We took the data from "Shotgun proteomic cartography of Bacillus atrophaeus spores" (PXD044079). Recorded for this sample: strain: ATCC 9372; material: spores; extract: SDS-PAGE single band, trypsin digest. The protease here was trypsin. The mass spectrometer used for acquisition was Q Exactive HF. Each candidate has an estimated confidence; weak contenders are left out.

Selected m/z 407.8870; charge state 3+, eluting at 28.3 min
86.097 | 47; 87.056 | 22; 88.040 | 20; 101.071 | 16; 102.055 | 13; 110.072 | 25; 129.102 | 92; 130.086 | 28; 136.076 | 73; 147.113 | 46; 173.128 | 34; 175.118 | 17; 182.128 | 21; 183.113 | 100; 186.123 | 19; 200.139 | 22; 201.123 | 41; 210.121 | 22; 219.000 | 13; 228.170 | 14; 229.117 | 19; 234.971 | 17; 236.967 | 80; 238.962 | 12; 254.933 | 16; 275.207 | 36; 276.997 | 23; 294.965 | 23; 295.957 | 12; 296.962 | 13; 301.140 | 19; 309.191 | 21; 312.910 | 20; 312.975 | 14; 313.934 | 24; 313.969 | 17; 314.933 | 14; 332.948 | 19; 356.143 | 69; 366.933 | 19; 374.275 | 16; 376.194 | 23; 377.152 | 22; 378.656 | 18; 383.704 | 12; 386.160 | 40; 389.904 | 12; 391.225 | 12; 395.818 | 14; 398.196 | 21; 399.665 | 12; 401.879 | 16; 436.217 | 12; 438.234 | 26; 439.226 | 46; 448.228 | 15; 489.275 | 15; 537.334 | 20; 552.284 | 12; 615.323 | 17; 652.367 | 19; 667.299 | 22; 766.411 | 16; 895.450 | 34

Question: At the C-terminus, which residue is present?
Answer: Lysine, K.

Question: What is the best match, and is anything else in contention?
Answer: QVVENDYVKK (0.99)

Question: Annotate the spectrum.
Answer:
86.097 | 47 none; 87.056 | 22 Imm-N; 88.040 | 20 Imm-D; 101.071 | 16 a1; 102.055 | 13 Imm-E; 110.072 | 25 none; 129.102 | 92 y1-H2O; 130.086 | 28 y1-NH3; 136.076 | 73 Imm-Y; 147.113 | 46 y1; 173.128 | 34 none; 175.118 | 17 none; 182.128 | 21 none; 183.113 | 100 none; 186.123 | 19 none; 200.139 | 22 a2; 201.123 | 41 none; 210.121 | 22 b2-H2O; 219.000 | 13 none; 228.170 | 14 none; 229.117 | 19 none; 234.971 | 17 none; 236.967 | 80 none; 238.962 | 12 none; 254.933 | 16 none; 275.207 | 36 y2; 276.997 | 23 none; 294.965 | 23 none; 295.957 | 12 none; 296.962 | 13 none; 301.140 | 19 none; 309.191 | 21 b3-H2O; 312.910 | 20 none; 312.975 | 14 none; 313.934 | 24 none; 313.969 | 17 none; 314.933 | 14 none; 332.948 | 19 none; 356.143 | 69 none; 366.933 | 19 none; 374.275 | 16 y3; 376.194 | 23 none; 377.152 | 22 none; 378.656 | 18 none; 383.704 | 12 y6^2; 386.160 | 40 none; 389.904 | 12 none; 391.225 | 12 none; 395.818 | 14 none; 398.196 | 21 none; 399.665 | 12 none; 401.879 | 16 prec-H2O^3; 436.217 | 12 none; 438.234 | 26 b4-H2O; 439.226 | 46 b4-NH3; 448.228 | 15 y7^2; 489.275 | 15 none; 537.334 | 20 y4; 552.284 | 12 b5-H2O; 615.323 | 17 none; 652.367 | 19 y5; 667.299 | 22 b6-H2O; 766.411 | 16 y6; 895.450 | 34 y7

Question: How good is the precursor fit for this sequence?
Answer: Theory gives m/z 407.8873; the error is then -0.8 ppm.

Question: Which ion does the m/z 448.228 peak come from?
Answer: The peak at m/z 448.228 comes from y7^2, that is, the last 7 residues (ENDYVKK), charge 2+.